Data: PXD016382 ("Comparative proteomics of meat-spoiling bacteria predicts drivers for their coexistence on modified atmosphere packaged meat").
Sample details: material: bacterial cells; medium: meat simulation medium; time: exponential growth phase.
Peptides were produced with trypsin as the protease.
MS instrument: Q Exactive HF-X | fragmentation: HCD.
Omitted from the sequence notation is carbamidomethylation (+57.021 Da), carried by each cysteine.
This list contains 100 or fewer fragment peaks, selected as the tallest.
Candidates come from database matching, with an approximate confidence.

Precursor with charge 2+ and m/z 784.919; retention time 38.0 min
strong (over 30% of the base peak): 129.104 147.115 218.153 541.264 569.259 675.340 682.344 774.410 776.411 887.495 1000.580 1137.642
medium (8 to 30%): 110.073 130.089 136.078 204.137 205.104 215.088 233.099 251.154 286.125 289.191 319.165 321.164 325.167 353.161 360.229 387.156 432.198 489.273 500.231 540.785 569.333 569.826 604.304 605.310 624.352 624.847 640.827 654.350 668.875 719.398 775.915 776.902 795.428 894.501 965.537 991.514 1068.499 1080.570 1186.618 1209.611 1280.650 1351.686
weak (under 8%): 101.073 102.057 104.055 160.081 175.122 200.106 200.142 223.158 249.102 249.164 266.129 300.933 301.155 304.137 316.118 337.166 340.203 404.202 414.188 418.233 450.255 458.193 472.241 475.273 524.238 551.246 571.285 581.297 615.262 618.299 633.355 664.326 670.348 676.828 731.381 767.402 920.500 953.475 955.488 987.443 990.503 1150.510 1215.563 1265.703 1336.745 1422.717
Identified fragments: 887.495 -> y9, 682.344 -> b6, 1000.580 -> y10, 569.259 -> b5, 1137.642 -> y11, 218.153 -> y2, 774.410 -> y8, 147.115 -> y1, 675.340 -> y7, 129.104 -> y1-H2O, 541.264 -> a5, 776.411 -> p-NH3++, 795.428 -> b7, 894.501 -> b8, 489.273 -> y5, 289.191 -> y3, 775.915 -> p-H2O++, 360.229 -> y4, 233.099 -> b2, 110.073 -> imm. H, 668.875 -> y13++, 605.310 -> b11++, 719.398 -> y14++, 654.350 -> a6, 286.125 -> b3-H2O, 130.089 -> y1-NH3, 432.198 -> b4, 1080.570 -> b10, 604.304 -> y6, 1351.686 -> b13, 624.847 -> y12-NH3++, 205.104 -> a2, 1280.650 -> b12, 251.154 -> internal-HI, 640.827 -> b12++, 965.537 -> b9, 1209.611 -> b11, 624.352 -> y12-H2O++, 215.088 -> b2-H2O, 387.156 -> internal-ADEA, 540.785 -> b10++, 301.155 -> internal-TAQ, 200.142 -> y2-H2O, 1422.717 -> b14, 337.166 -> internal-AQH, 316.118 -> internal-ADE, 304.137 -> b3, 200.106 -> internal-AQ, 450.255 -> internal-AQHI, 223.158 -> internal-HI-CO, 101.073 -> imm. Q, 104.055 -> imm. M, 633.355 -> y12++, 266.129 -> internal-QH, 1265.703 -> y12, 551.246 -> b5-H2O, 1336.745 -> y13, 102.057 -> imm. E, 404.202 -> a4, 414.188 -> b4-H2O
Proposed peptide: MTAQHILVADEAAAK
How sure: 0.99
Elemental formula: C67H113N19O22S
Monoisotopic mass: 1567.8028 Da
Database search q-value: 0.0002
Taxon: Carnobacterium divergens
Neutral mass: 1567.823 Da
Residues the ladder does not order: none